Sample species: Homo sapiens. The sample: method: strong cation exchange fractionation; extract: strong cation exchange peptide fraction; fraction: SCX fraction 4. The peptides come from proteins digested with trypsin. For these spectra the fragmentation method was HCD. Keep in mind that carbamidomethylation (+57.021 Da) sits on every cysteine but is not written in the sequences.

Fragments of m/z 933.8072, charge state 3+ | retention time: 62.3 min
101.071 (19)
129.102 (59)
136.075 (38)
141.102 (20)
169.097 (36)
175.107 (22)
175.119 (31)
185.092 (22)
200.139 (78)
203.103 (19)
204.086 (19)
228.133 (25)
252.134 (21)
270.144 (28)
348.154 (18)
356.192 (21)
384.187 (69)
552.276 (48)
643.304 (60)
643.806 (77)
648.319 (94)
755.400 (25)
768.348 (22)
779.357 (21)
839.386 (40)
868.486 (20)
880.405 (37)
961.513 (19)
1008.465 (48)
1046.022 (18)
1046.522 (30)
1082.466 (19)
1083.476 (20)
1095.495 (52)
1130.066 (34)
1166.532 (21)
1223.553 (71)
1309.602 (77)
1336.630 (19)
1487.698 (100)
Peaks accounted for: y6 at 648.319, y7 +M at 779.357, y8 +T at 880.405, y10 +GA at 1008.465, y11 +S at 1095.495, y12 +A at 1166.532, y13 +G at 1223.553, y14 +I at 1336.630, y23^2 at 1046.022, y25^2 +PA at 1130.066, a2 at 129.102, int. PAT-18 at 252.134, int. PAT at 270.144, int. PATN at 384.187, int. PATNPA at 552.276, y23^2 iso1 at 1046.522
ID: GVPATNPAPGKGTGSGLIGASGATMPTDTSK as its M+1 isotope
Confidence: strong
Not ruled out: nothing close
PTMs: none
Chemical formula: C117H196N34O43S
Monoisotopic mass: 2797.3916 Da
Share of listed intensity explained: 44%
Source protein: Chromobox protein homolog 2 (CBX2, Q14781)
Position in protein: 380-410
Taxon: Homo sapiens
Precursor neutral mass: 2798.400 Da (M+1 peak)
Order not shown by the fragments: G1-N6, P7-A8, P9-L17, G22-A23, P26-K31